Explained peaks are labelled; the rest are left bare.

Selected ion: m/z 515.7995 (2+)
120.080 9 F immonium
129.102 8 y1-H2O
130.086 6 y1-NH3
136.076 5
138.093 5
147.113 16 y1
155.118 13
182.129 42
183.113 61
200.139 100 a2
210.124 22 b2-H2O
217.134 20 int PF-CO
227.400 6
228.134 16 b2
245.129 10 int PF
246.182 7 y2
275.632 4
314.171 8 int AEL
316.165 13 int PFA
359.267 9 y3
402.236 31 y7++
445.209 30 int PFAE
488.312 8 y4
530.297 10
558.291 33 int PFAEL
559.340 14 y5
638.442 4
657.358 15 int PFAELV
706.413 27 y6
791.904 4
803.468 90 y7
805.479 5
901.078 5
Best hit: QVPFAELVK, high, 99%
Elemental formula: C49H79N11O13; Theoretical neutral mass: 1029.5859 Da; Mass error: -1.4 ppm; Bonds covered: 7 of 8; Protein match: tRNA (guanine-N(7)-)-methyltransferase (trmB, P0A8I6); Organism: Escherichia coli; Precursor neutral mass: 1029.584 Da; Termini: one end was not made by the enzyme

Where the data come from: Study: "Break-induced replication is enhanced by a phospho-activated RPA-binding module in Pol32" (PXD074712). Organisms in this study: Escherichia coli and Saccharomyces cerevisiae. The sample: material: recombinant Trx-Pol32 RBM (aa 248-264) fusion protein expressed in E. coli; treatment: in vitro kinase reaction with TAP-tagged Cdc5. For digestion, trypsin was used. Note that the data were acquired on Orbitrap Exploris 480 with HCD fragmentation.